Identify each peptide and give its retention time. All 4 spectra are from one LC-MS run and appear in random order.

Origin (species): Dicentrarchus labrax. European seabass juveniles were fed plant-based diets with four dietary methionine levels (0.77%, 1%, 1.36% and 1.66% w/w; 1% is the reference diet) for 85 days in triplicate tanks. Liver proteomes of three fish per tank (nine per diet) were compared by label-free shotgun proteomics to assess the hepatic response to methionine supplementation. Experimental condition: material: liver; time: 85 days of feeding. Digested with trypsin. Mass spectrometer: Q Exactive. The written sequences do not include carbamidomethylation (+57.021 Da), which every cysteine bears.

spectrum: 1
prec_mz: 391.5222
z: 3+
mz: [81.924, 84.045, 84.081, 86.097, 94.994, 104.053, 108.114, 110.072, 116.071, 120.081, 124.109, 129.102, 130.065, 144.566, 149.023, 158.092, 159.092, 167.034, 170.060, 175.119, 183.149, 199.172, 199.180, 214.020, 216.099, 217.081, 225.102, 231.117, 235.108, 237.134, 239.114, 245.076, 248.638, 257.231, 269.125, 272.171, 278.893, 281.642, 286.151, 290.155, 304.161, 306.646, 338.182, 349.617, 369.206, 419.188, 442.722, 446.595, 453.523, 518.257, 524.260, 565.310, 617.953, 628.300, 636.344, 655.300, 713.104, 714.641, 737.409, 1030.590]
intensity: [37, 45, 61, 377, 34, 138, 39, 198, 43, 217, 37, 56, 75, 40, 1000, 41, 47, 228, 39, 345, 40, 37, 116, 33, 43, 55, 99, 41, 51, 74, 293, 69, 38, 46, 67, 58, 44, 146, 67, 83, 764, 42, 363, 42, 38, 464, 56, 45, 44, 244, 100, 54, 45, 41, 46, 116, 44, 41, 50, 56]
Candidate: THVWMVDER
Probability correct: 99%
Competing matches: none
Marked peaks: [(84.045, "Imm-E-H2O"), (104.053, "Imm-M"), (110.072, "Imm-H"), (158.092, "y1-NH3"), (159.092, "Imm-W"), (175.119, "y1"), (217.081, "int DE-CO"), (231.117, "int MV"), (237.134, "int HV"), (239.114, "b2"), (245.076, "int DE"), (286.151, "y2-H2O"), (304.161, "y2"), (338.182, "b3"), (419.188, "y3"), (518.257, "y4"), (524.260, "b4"), (655.300, "b5")]
Recorded at 42.7 min

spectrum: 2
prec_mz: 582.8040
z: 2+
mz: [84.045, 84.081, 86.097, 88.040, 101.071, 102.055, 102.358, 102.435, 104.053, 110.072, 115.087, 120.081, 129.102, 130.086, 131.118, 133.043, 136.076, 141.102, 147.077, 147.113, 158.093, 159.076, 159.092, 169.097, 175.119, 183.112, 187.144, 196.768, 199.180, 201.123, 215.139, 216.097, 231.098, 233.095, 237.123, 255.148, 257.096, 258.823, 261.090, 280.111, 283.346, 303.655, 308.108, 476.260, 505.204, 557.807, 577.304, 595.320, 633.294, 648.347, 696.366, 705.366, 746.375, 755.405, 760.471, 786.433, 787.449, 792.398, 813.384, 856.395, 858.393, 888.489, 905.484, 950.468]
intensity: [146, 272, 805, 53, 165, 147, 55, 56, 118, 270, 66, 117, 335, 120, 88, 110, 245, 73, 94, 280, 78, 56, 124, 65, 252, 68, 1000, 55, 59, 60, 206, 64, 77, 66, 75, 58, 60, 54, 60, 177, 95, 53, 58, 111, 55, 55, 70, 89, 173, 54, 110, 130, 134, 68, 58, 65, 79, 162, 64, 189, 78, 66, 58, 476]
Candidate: TISASGATGPFR
Probability correct: 99%
Competing matches: none
Marked peaks: [(86.097, "Imm-L/I"), (120.081, "Imm-F"), (158.093, "y1-NH3"), (159.076, "int SA"), (175.119, "y1"), (183.112, "int IS-H2O"), (187.144, "a2"), (201.123, "int IS"), (215.139, "b2"), (216.097, "int ASG"), (476.260, "y4"), (577.304, "y5"), (648.347, "y6"), (705.366, "y7"), (746.375, "b9"), (792.398, "y8"), (950.468, "y10")]
Recorded at 45.8 min

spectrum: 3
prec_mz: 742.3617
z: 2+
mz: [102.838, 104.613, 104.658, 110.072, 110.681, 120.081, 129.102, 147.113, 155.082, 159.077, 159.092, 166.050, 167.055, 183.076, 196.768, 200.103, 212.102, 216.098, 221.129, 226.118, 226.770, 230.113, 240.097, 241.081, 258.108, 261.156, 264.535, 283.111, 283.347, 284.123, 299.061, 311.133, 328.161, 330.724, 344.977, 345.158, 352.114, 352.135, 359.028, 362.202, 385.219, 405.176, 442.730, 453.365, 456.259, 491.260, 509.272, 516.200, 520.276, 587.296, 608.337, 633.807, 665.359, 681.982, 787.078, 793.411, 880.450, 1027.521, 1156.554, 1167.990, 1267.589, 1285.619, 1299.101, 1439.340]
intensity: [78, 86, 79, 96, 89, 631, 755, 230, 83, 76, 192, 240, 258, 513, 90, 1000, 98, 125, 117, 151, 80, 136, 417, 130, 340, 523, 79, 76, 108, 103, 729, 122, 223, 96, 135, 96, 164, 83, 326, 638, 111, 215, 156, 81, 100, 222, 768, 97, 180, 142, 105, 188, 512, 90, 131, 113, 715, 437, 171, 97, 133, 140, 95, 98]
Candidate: AQQEFSQGVFTNK
Probability correct: 99%
Competing matches: none
Marked peaks: [(120.081, "Imm-F"), (129.102, "y1-H2O"), (147.113, "y1"), (183.076, "b2-NH3"), (200.103, "b2"), (216.098, "int SQ"), (230.113, "int QE-CO"), (240.097, "int QE-H2O"), (258.108, "int QE"), (261.156, "y2"), (311.133, "b3-NH3"), (328.161, "b3"), (362.202, "y3"), (405.176, "int QEF"), (491.260, "y4-H2O"), (509.272, "y4"), (608.337, "y5"), (633.807, "y11-H2O(2+)"), (665.359, "y6"), (793.411, "y7"), (880.450, "y8"), (1027.521, "y9"), (1156.554, "y10"), (1267.589, "y11-NH3")]
Recorded at 55.2 min

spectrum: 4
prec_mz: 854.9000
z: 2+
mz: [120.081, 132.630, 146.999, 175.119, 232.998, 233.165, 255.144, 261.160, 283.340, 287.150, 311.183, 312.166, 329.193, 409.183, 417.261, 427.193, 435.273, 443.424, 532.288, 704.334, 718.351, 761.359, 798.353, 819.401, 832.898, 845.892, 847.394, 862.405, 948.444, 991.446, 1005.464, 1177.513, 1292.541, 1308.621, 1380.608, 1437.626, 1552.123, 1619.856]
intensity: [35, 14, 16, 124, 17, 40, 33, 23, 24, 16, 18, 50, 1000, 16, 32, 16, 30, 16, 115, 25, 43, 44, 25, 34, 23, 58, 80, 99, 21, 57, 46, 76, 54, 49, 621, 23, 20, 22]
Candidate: IFRDGEETGPYDGPR
Probability correct: 99%
Competing matches: none
Marked peaks: [(120.081, "Imm-F"), (175.119, "y1"), (233.165, "a2"), (255.144, "y2-NH3"), (261.160, "b2"), (311.183, "y3-H2O"), (312.166, "y3-NH3"), (329.193, "y3"), (417.261, "b3"), (427.193, "y4-NH3"), (532.288, "b4"), (704.334, "y6"), (718.351, "b6"), (761.359, "y7"), (798.353, "y14(2+)"), (819.401, "a7"), (845.892, "precursor-H2O(2+)"), (847.394, "b7"), (862.405, "y8"), (948.444, "b8"), (991.446, "y9"), (1005.464, "b9"), (1177.513, "y11"), (1292.541, "y12"), (1380.608, "b12"), (1437.626, "b13")]
Recorded at 40.3 min